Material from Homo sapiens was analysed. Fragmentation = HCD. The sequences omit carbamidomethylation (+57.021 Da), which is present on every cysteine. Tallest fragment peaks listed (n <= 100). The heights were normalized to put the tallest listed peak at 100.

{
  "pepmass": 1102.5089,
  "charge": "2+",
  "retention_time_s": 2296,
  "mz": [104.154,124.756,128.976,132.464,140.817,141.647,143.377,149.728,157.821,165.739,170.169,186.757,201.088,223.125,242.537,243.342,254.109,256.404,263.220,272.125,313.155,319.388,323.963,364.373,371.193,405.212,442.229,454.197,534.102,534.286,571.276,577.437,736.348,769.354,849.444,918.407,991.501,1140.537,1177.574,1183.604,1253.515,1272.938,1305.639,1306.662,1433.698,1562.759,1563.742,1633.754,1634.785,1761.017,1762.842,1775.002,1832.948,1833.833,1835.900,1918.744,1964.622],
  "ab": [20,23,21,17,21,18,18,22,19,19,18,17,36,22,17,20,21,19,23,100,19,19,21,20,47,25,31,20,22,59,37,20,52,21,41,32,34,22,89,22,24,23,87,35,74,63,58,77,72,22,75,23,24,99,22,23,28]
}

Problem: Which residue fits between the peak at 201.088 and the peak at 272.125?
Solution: A difference of 71.037 is observed; it matches alanine (A), residue mass 71.037.

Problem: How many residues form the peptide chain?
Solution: 21 amino acid residues.

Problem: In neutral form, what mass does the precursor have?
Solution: Multiplying (m/z − 1.00728) by 2 gives a neutral mass of 2203.003 Da.

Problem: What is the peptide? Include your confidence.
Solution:
- EAAVAEAEQQGEAALSDARCK, probability 0.99

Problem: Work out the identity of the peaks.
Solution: b2 (201.09), b3-H2O (254.11), b3 (272.13), b4 (371.19), b5 (442.23), y4 (534.29), b6 (571.28), y6 (736.35), y9 (991.50), y11 (1177.57), y12 (1305.64), y13 (1433.70), y15 (1633.75), y17 (1833.83)

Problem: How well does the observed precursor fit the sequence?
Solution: The calculated m/z equals 1102.5160; accordingly, the error equals -6.5 ppm.

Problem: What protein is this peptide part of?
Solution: Keratin, type II cuticular Hb5 (KRT85, P78386), residues 364 to 384.